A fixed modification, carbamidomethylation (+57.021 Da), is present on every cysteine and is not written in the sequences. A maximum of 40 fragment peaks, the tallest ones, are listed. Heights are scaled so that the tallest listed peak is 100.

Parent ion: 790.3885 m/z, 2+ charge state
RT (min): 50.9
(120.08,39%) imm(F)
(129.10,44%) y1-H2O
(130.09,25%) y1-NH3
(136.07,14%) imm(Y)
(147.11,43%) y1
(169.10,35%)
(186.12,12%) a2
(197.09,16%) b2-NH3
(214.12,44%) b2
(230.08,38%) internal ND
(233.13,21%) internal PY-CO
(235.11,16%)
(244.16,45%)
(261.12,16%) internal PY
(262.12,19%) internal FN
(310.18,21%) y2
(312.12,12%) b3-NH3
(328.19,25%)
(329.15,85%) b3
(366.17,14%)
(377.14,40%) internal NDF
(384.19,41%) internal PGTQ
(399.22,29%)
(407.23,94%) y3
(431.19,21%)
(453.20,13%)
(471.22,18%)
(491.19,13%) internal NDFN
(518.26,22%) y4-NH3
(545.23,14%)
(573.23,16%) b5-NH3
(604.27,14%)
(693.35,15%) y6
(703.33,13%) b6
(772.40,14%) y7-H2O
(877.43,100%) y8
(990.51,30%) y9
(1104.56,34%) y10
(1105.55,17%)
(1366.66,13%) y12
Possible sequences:
  VNDFNLSPGTQPYK	0.99
Chemical formula: C71H106N18O23; Theoretical neutral mass: 1578.7678 Da; Error: -3.4 ppm; Explained intensity: 77%; Bonds covered: 9 of 13; Stretches of unproven order: V1-N2, S7-P8, G9-Q11

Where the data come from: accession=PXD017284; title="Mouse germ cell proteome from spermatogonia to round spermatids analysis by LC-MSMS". Sampled organism(s): Mus musculus. Sample conditions: material: male germ cells; fraction: fraction 2. Proteins were cut into peptides with trypsin. Instrument = Q Exactive HF; fragmentation = HCD.